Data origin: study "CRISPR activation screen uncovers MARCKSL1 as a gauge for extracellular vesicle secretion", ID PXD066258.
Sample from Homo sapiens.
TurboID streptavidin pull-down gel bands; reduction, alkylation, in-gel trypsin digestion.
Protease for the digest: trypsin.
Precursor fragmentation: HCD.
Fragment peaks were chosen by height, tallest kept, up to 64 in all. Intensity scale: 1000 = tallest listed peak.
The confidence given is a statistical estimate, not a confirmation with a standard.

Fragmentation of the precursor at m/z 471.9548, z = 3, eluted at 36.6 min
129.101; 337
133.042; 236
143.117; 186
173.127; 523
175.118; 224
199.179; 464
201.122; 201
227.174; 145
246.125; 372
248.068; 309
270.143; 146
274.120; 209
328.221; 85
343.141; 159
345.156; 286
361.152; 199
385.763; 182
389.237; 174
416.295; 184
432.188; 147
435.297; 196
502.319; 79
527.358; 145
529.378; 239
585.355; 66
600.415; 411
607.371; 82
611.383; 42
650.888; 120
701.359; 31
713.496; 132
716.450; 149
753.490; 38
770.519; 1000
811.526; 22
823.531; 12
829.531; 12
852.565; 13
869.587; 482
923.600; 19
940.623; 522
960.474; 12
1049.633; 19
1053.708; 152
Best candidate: LSC(cam)LAVGLALLKR (very high)
Molecular formula: C63H116N18O16S | Mass error: -7.9 ppm | Share of listed intensity explained: 85% | Bond coverage: 11 of 12 | Protein match: Nucleolar protein 14 (NOP14, P78316) | Residues: 685-697 | Precursor neutral mass: 1412.843 Da
Annotated peaks: 175.118 [y1 +R]; 416.295 [y3 +LK]; 529.378 [y4 +L]; 600.415 [y5 +A]; 713.496 [y6 +L]; 770.519 [y7 +G]; 385.763 [y7^2]; 869.587 [y8 +V]; 435.297 [y8^2]; 940.623 [y9 +A]; 1053.708 [y10 +L]; 527.358 [y10^2]; 607.371 [y11^2 +C(cam)]; 650.888 [y12^2 +S]; 201.122 [b2 +LS]; 361.152 [b3 +C(cam)]; 701.359 [b7]; 753.490 [y7-NH3]; 852.565 [y8-NH3]; 923.600 [y9-NH3]; 343.141 [b3-H2O]; 173.127 [a2]; 199.179 [int(LL-CO)]; 227.174 [int(LL)]; 246.125 [int(C(cam)L-CO)]; 248.068 [int(SC(cam))]; 274.120 [int(C(cam)L)]; 345.156 [int(C(cam)LA)]; 432.188 [int(SC(cam)LA)]; 133.042 [immonium C(cam)]